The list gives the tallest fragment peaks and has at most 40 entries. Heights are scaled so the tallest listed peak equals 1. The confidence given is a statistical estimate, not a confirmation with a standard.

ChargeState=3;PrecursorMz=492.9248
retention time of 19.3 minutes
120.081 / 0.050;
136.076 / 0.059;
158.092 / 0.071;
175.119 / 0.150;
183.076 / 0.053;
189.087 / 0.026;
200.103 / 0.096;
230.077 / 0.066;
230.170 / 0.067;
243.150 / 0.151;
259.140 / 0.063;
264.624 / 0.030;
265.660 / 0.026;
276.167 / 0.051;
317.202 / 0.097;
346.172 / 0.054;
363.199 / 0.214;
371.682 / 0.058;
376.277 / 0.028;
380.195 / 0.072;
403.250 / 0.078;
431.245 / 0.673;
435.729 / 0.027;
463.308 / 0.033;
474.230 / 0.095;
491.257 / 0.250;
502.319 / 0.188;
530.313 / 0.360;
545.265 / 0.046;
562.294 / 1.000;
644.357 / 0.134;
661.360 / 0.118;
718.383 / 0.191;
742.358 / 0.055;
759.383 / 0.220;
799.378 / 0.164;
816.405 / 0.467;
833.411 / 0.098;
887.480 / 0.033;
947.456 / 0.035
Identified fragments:
y1-NH3 158.09
y1 175.12
int. ST 189.09
int. AQ 200.10
int. ND 230.08
intact tag 230.17
y2-NH3 259.14
y2 276.17
b1 317.20
y3-NH3 346.17
y3 363.20
a2 403.25
b2 431.25
y9++ 474.23
y4 491.26
a3 502.32
b3 530.31
y5-NH3 545.27
y5 562.29
b4 644.36
y6 661.36
y7 718.38
b5-NH3 742.36
b5 759.38
b6-NH3 799.38
b6 816.41
y8 833.41
y9 947.46
Plausible peptides:
1) [+229.1629]-SNVNDGVAQSTR [0.99]
Modifications: a TMT 6/10/11-plex tag on the N-terminus | Share of listed intensity explained: 89% | From protein: Triosephosphate isomerase (Tpi1, P17751) | Protein's organism: Mus musculus | Observed mass: 1475.753 Da | Order taken from the database: none

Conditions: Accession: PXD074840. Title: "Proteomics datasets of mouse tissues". The sample analysed here came from Mus musculus. The sample: strain: C57BL/6N; sex: male and female mixed in TMT set. The digesting enzyme was trypsin. These are HCD spectra acquired on Orbitrap Exploris 240.